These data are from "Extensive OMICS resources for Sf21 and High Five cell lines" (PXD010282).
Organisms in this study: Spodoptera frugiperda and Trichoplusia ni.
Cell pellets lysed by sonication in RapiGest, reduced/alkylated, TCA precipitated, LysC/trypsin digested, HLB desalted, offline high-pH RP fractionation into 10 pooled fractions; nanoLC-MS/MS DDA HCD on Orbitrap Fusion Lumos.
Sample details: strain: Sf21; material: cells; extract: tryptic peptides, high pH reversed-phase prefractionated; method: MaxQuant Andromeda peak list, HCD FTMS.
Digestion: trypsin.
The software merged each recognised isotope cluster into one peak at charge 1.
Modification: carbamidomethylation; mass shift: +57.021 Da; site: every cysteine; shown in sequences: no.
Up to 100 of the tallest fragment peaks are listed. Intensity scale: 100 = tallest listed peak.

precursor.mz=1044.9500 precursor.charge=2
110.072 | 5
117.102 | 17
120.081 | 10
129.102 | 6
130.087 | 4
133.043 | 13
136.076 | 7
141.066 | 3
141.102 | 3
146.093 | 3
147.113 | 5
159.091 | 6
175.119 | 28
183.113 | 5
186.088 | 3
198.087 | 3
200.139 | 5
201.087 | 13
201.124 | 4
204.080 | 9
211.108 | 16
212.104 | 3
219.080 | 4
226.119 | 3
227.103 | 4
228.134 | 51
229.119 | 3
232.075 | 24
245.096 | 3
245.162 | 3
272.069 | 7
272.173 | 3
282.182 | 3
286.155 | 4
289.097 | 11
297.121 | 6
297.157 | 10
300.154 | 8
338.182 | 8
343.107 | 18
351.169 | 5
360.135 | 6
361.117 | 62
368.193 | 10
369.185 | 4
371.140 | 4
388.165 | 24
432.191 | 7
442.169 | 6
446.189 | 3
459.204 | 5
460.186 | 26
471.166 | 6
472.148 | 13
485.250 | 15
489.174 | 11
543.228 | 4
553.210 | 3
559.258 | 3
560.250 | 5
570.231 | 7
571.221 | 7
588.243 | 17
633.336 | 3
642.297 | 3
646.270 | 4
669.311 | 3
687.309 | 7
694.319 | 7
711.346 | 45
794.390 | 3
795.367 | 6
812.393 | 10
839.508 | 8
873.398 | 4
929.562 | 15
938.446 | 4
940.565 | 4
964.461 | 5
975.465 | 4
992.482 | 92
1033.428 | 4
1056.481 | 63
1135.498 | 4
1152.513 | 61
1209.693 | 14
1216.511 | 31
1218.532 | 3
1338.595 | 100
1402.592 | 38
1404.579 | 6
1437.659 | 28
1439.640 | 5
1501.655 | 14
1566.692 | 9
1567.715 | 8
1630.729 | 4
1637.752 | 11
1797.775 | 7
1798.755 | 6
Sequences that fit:
1. VQCAEVWCPM[Oxidation]TPEFYR: near certain
PTMs: oxidation on M10
Precursor error: -2.3 ppm
Explained intensity: 72%
Residues the ladder does not order: V1-Q2, P9-M10, P12-E13
Matched peaks:
120.081  imm F
133.043  imm C(cam)
136.076  imm Y
159.091  imm W
175.119  y1
200.139  a2
211.108  b2-NH3
228.134  b2
300.154  int AEV
338.182  y2
343.107  int CAE-H2O
360.135  int QCA
361.117  int CAE
371.140  b3-NH3
388.165  b3
446.189  int VWC
459.204  b4
460.186  int CAEV
485.250  y3
489.174  int QCAE
560.250  a5
570.231  b5-H2O
571.221  b5-NH3
588.243  b5
687.309  b6
694.319  y5-NH3
711.346  y5
794.390  y6-H2O
795.367  y6-NH3
812.393  y6
873.398  b7
992.482  y8-CH4SO
1033.428  b8
1056.481  y8
1152.513  y9-CH4SO
1216.511  y9
1338.595  y10-CH4SO
1402.592  y10
1437.659  y11-CH4SO
1501.655  y11
1637.752  y13-CH4SO
1797.775  y14-CH4SO